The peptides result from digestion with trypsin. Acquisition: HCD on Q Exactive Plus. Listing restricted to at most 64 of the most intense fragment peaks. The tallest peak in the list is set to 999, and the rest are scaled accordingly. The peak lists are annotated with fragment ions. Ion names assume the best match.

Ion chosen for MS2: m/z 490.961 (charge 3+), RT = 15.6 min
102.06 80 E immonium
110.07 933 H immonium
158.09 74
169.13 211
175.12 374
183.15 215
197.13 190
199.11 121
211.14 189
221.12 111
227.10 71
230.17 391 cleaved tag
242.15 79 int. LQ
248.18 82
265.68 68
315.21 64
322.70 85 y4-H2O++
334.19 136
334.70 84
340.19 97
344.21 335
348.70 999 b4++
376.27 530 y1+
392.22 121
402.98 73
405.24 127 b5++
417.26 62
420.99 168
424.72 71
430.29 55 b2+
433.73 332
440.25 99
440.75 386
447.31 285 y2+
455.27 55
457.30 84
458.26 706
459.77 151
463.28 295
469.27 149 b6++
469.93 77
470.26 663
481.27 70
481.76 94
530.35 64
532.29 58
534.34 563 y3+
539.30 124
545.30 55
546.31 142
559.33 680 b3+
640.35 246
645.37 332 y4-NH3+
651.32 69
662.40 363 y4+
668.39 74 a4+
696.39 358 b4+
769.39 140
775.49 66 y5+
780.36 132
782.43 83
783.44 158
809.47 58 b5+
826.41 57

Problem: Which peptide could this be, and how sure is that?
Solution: [TMT6plex]-TVEHLQSAK[TMT6plex] 0.99

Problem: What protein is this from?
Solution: Acyl-CoA dehydrogenase (E8L03_08910, A0ABX6NEM8), residues 542 to 550; it is shared, with other genes numbering 1.

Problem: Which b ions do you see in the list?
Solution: b2, b3, b4, b5 and b6.

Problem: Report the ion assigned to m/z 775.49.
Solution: Ion y5+ is the peak at m/z 775.49: the last 5 residues (LQSAK), charge 1+.

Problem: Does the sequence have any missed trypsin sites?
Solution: Zero missed sites.